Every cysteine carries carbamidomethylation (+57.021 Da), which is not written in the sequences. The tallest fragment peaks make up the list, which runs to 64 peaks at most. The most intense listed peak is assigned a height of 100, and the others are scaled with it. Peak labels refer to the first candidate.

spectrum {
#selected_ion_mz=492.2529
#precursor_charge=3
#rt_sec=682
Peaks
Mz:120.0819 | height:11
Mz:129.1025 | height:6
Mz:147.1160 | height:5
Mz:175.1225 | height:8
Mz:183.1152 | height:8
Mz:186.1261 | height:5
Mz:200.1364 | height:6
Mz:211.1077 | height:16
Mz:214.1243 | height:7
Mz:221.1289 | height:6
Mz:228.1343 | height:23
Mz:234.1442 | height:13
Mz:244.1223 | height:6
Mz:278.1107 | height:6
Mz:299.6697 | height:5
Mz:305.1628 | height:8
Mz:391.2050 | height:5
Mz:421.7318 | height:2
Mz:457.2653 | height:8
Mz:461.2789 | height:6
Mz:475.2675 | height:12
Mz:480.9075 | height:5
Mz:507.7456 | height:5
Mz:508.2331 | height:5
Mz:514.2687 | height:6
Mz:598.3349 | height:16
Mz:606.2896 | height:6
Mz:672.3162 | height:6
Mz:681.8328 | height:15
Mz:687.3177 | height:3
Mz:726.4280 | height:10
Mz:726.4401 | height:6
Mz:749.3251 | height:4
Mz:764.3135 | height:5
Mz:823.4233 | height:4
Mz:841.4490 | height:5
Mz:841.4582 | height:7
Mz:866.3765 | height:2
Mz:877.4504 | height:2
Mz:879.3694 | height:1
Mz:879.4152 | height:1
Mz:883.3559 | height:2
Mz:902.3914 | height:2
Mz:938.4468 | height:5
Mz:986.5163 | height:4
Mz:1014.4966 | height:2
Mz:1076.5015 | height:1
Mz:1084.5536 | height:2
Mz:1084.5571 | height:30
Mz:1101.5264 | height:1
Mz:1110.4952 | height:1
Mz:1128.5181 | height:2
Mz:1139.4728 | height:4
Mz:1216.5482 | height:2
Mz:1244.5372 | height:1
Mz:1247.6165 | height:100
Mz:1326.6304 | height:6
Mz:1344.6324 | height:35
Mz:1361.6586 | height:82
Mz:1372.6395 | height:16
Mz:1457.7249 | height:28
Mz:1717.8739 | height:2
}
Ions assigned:
- 234.1442: y2 +SK
- 461.2789: y4 +NI
- 598.3349: y5 +H
- 299.6697: y5²⁺
- 726.4280: y6 +K
- 841.4490: y7 +D
- 514.2687: y8²⁺ +W
- 1084.5536: y9 +G
- 1247.6165: y10 +Y
- 1361.6586: y11 +N
- 228.1343: b2 +LN
- 391.2050: b3 +Y
- 749.3251: b6 +GWD
- 1014.4966: b8 +KH
- 507.7456: b8²⁺
- 1128.5181: b9 +N
- 129.1025: y1-H2O
- 1344.6324: y11-NH3
- 672.3162: y11-H2O²⁺
- 211.1077: b2-NH3
- 1110.4952: b9-H2O
- 200.1364: a2
Candidate peptides: {"LNYGWDKHNISK": 0.99}
Modified residues: none | Calculated monoisotopic mass: 1473.7365 Da | Precursor error: +0.3 ppm | Share of listed intensity explained: 58% | Backbone bonds with an ion: 10 of 11 | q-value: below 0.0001 | Measured neutral mass: 1473.737 Da | Residues the ladder does not order: S11-K12

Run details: Recorded for this sample: organism: Schwanniomyces etchellsii; strain: CECT 11406; material: yeast cells. Proteins were proteolysed with trypsin. The instrument was TripleTOF 6600+.